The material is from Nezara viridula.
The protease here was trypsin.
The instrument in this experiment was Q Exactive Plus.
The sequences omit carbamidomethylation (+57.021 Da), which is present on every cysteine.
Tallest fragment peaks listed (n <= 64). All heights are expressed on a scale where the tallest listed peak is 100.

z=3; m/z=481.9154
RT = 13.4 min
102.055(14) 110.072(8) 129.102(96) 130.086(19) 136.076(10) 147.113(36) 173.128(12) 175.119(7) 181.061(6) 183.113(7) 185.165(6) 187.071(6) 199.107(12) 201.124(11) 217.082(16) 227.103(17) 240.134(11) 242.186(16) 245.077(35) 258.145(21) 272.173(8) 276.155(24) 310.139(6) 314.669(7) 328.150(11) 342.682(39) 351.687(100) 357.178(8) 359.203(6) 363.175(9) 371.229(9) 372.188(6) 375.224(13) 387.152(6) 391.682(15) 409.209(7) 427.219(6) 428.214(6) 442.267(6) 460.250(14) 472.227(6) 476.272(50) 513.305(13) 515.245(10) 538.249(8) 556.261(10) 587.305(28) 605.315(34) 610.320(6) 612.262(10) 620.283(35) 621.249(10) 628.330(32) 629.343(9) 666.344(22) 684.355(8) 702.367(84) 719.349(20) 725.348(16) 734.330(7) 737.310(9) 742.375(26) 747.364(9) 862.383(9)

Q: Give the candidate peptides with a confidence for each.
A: LKEAADNPETVEK - high

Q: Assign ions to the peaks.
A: 102.055 is E immonium, 129.102 is y1-H2O, 130.086 is y1-NH3, 147.113 is y1, 173.128 is internal-TV-CO, 183.113 is internal-TV-H2O, 187.071 is internal-AD, 199.107 is internal-PE-CO, 201.124 is internal-TV, 227.103 is internal-PE, 242.186 is b2, 258.145 is y2-H2O, 276.155 is y2, 310.139 is internal-PET-H2O, 314.669 is b6²⁺, 328.150 is internal-PET, 342.682 is y6-H2O²⁺, 351.687 is y6²⁺, 363.175 is b7-NH3²⁺, 371.229 is b3, 375.224 is y3, 387.152 is internal-EAAD, 427.219 is internal-PETV, 442.267 is b4, 476.272 is y4, 513.305 is b5, 556.261 is internal-PETVE, 587.305 is y5-H2O, 605.315 is y5, 610.320 is b6-H2O, 628.330 is b6, 684.355 is y6-H2O, 702.367 is y6, 725.348 is b7-NH3, 742.375 is b7

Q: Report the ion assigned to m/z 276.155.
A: Ion: y2. m/z: 276.155. Corresponds to the last 2 residues (EK), charge 1+.

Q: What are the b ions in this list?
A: b2, b3, b4, b5, b6 and b7.

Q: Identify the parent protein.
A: 60S ribosomal protein L13 (NEZAVI_LOCUS3535, A0A9P0E5P8), residues 199 to 211.